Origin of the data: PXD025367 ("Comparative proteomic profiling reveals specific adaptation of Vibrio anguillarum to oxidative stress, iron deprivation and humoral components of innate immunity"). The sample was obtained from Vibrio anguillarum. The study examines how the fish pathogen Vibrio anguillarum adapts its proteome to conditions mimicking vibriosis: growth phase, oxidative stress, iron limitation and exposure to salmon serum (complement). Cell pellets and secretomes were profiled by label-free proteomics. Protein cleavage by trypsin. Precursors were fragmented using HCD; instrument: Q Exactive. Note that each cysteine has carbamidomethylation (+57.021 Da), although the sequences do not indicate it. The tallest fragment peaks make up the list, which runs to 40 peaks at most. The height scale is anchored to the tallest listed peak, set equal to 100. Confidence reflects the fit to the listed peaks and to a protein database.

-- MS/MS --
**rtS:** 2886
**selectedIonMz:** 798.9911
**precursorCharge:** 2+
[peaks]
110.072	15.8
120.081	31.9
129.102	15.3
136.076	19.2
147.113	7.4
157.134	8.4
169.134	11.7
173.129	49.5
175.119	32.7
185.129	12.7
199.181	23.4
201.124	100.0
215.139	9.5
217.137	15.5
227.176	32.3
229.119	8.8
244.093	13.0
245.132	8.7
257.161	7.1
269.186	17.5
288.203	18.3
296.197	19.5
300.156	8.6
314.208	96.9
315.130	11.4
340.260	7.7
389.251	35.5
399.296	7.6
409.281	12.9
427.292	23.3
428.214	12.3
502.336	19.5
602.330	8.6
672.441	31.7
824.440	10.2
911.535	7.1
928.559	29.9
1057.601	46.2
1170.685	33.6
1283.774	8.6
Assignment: SLLLLEQQGLITLR
Assignment confidence: firm
Chemical formula: C72H129N19O21 | Calculated monoisotopic mass: 1595.9610 Da | Error: +4.1 ppm | Explained intensity: 73% | Bonds covered: 10 of 13 | Order not fixed by the main ion series: S1-L2, G9-L10
Peak assignments: 173.129: a(2), 175.119: y(1), 199.181: internal LL-CO, 201.124: b(2), 215.139: internal IT, 227.176: internal LL, 288.203: y(2), 296.197: b(3)-H2O, 314.208: b(3), 340.260: internal LLL, 389.251: y(3), 399.296: a(4), 409.281: b(4)-H2O, 427.292: b(4), 502.336: y(4), 672.441: y(6), 911.535: y(8)-NH3, 928.559: y(8), 1057.601: y(9), 1170.685: y(10), 1283.774: y(11)